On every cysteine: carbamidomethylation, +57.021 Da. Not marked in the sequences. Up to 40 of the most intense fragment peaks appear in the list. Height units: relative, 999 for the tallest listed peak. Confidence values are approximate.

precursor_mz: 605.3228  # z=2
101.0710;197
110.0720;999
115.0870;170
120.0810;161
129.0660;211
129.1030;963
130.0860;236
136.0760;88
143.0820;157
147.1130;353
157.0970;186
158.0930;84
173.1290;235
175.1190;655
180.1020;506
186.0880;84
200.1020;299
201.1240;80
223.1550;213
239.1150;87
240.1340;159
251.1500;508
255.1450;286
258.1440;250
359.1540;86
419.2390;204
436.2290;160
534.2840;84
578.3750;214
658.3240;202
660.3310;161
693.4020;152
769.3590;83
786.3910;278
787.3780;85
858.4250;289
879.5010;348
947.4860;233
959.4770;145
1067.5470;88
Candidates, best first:
1) AAGMSVDKFKR | 0.99
Modifications: none
Monoisotopic mass: 1208.6336 Da
Precursor error: -2.1 ppm
Explained intensity: 23%
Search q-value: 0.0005
Source protein: Nucleolar protein 58 (nop-58, Q8X066)
Taxon: Neurospora crassa
Precursor neutral mass: 1208.631 Da
Ions assigned: 115.0870 a2; 120.0810 F immonium; 143.0820 b2; 158.0930 y1-NH3; 175.1190 y1; 200.1020 b3; 534.2840 y9++; 578.3750 y4; 693.4020 y5; 879.5010 y7

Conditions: Sample origin: Neurospora crassa. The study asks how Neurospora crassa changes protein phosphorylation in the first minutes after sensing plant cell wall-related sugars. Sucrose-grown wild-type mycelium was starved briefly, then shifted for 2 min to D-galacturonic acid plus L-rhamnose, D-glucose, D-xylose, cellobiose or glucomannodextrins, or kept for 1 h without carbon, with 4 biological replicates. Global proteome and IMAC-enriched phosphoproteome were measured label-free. Conditions of this sample: strain: FGSC 2489; genotype: wild type; medium: Vogel's salts, pre-grown on 2% sucrose; treatment: D-galacturonic acid + L-rhamnose; dose: 1 mM each; time: 2 minute. Protease: trypsin. Mass spectrometer: Q Exactive.